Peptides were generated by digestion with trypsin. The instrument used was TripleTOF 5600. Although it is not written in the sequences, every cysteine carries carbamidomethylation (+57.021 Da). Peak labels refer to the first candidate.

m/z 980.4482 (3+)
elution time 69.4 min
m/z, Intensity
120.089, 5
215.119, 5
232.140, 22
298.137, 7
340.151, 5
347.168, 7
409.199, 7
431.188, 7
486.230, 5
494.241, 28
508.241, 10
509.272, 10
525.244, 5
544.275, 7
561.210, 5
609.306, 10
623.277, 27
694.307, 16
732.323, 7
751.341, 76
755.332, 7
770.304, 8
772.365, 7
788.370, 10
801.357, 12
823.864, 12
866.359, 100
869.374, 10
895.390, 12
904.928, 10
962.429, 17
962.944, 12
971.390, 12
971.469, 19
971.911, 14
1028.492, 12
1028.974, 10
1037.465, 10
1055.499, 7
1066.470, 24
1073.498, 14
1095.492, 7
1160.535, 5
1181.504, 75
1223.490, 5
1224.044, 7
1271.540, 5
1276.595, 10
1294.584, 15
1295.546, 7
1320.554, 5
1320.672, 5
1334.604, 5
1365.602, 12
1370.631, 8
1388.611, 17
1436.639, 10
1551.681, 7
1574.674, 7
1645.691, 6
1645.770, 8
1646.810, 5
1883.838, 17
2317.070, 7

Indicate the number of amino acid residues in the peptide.
Residue count: 28.

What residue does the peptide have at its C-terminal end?
The residue is arginine (R).

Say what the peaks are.
- y2 +GR, 232.140
- y3 +D, 347.168
- y4 +F, 494.241
- y5 +E, 623.277
- y6 +A, 694.307
- y7 +G, 751.341
- y8 +D, 866.359
- y10 +SL, 1066.470
- y11 +D, 1181.504
- y12 +I, 1294.584
- y13 +A, 1365.602
- y14 +A, 1436.639
- y15 +D, 1551.681
- b6, 609.306
- b7 +Y, 772.365
- b10 +SDV, 1073.498
- b11 +S, 1160.535
- b13 +EV, 1388.611
- b15 +DA, 1574.674
- b16 +A, 1645.770
- b23, 2317.070
- y9-NH3, 962.429
- y12-H2O, 1276.595
- b10-H2O, 1055.499
- b12-H2O, 1271.540
- b13-H2O, 1370.631

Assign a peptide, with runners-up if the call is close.
GFGFVTYSDVSEVDAAIDSLDGAEFDGR (almost certain, 99%)

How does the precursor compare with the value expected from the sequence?
m/z calculated: 980.4454. Resulting error: +2.8 ppm.

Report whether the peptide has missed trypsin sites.
None were missed.

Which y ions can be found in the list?
y2, y3, y4, y5, y6, y7, y8, y10, y11, y12, y13, y14 and y15.

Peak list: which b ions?
b6, b7, b10, b11, b13, b15, b16 and b23.